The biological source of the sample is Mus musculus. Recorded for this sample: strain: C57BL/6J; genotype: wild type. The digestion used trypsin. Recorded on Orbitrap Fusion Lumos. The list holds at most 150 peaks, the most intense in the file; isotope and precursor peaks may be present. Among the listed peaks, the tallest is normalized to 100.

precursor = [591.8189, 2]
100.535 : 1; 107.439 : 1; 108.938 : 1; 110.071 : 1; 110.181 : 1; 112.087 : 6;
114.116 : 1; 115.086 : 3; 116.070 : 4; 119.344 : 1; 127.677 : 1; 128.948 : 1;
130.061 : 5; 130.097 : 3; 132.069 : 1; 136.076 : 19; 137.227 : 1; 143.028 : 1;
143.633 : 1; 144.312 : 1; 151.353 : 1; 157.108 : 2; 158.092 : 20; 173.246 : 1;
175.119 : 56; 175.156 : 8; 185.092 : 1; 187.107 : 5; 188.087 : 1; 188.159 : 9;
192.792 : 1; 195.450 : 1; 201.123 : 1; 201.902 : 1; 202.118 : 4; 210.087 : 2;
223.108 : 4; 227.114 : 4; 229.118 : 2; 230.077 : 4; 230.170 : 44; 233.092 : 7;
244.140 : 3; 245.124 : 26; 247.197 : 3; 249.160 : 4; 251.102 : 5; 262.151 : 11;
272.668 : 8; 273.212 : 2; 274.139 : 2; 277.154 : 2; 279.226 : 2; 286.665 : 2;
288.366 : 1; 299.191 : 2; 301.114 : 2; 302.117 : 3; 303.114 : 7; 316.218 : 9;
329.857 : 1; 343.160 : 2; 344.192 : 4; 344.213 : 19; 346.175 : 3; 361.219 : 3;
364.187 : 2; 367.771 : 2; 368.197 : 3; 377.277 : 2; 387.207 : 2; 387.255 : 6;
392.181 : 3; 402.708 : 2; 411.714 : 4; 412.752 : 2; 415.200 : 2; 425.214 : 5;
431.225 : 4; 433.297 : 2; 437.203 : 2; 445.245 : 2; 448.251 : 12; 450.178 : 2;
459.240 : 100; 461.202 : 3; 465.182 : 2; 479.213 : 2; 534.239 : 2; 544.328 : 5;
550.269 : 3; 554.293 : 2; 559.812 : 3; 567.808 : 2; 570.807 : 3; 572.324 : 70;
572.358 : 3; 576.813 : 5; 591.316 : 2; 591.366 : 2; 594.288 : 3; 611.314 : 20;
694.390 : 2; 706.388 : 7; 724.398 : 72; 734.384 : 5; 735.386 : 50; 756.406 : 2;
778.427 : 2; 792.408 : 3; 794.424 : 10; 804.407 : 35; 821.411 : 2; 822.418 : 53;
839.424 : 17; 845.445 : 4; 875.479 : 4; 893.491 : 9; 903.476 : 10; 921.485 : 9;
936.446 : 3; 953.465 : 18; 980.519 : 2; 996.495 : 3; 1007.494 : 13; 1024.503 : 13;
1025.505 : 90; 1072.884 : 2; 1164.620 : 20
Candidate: (+229.16)-NDIYSVSR [very high]
PTMs: a TMT 6/10/11-plex tag on the N-terminus; Share of listed intensity explained: 68%; Backbone bonds with an ion: 7 of 7; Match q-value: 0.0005; Organism: Mus musculus; Precursor neutral mass: 1181.623 Da
Peaks accounted for:
y1 175.119
y2 262.151
y3 361.219
y4 448.251
y5 611.314
y6 724.398
y7 839.424
b1 344.213
b2 459.240
b3 572.324
b4 735.386
b5 822.418
b6 921.485
y1-H2O 157.108
y1-NH3 158.092
y2-H2O 244.140
y2-NH3 245.124
y3-NH3 344.192
y4-NH3 431.225
y5-NH3 594.288
y6-H2O 706.388
y7-H2O 821.411
b5-H2O 804.407
b6-H2O 903.476
a1 316.218
a3 544.328
a5 794.424
a6 893.491
SV internal 187.107
DI-CO internal 201.123
YS-CO internal 223.108
DI internal 229.118
YS-H2O internal 233.092
IY-CO internal 249.160
YS internal 251.102
SVS internal 274.139
IY internal 277.154
IYS-H2O internal 346.175
IYS internal 364.187
DIY internal 392.181
YSVS internal 437.203
DIYS internal 479.213
R-NH3 immonium 112.087
Y immonium 136.076
cleaved tag 230.170